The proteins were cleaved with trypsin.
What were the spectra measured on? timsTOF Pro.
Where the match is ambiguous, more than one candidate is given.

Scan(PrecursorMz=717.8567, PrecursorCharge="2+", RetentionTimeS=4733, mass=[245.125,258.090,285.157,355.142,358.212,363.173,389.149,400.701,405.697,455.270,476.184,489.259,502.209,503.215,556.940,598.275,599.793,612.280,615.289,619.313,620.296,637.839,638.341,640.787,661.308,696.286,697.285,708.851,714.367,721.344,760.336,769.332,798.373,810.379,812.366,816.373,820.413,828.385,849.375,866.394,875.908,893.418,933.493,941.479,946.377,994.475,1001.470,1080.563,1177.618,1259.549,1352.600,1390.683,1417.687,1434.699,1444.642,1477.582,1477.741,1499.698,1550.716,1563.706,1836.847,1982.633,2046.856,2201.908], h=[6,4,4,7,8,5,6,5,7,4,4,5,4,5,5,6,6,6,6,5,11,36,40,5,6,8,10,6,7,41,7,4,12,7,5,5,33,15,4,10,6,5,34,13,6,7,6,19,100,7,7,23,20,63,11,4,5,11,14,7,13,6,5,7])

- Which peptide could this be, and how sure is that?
  C[Carbamidomethyl]PPFLVTMWQR
ID confidence: secure

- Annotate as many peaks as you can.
  y9 1177.618
parent 1434.699
y5 721.344
y10 2+ iso1 638.341
y10 2+ 637.839
y7 933.493
y6 820.413
y8 1080.563
y4 620.296
int(PFL) 358.212
b3 355.142
b6 714.367
parent-H2O 2+ 708.851
b5 615.289
y3 489.259
b4 502.209
b2 258.090